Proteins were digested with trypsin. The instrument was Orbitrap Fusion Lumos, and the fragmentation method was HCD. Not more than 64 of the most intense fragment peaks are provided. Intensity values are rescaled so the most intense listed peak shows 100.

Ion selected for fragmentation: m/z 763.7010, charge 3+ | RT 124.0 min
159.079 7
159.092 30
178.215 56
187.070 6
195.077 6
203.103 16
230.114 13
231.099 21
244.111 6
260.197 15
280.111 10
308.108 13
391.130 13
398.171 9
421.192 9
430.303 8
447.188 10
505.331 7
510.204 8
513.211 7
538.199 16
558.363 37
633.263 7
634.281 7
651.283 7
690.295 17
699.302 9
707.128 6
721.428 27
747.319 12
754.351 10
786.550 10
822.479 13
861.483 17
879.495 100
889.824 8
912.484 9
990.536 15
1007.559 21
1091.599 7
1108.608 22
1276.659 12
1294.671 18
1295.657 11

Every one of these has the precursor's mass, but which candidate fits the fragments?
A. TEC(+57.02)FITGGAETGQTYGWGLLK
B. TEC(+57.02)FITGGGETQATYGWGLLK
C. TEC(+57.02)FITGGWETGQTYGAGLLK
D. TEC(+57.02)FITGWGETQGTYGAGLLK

D - TEC(+57.02)FITGWGETQGTYGAGLLK. Totals of matched b and y ions: 6 for A, 6 for B, 11 for C and 13 for D.

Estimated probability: 99%
Ions assigned:
| m/z | ion |
|---|---|
| 159.079 | internal-TG |
| 159.092 | immonium W |
| 187.070 | internal-GE |
| 203.103 | a2 |
| 230.114 | internal-TQ |
| 231.099 | b2 |
| 244.111 | internal-GW |
| 260.197 | y2 |
| 280.111 | internal-C(+57.02)F-CO |
| 308.108 | internal-C(+57.02)F |
| 391.130 | b3 |
| 421.192 | internal-C(+57.02)FI |
| 430.303 | y4 |
| 510.204 | a4 |
| 538.199 | b4 |
| 558.363 | y6 |
| 651.283 | b5 |
| 721.428 | y7 |
| 822.479 | y8 |
| 861.483 | y9-H2O |
| 879.495 | y9 |
| 990.536 | y10-NH3 |
| 1007.559 | y10 |
| 1108.608 | y11 |
| 1276.659 | y13-H2O |
| 1294.671 | y13 |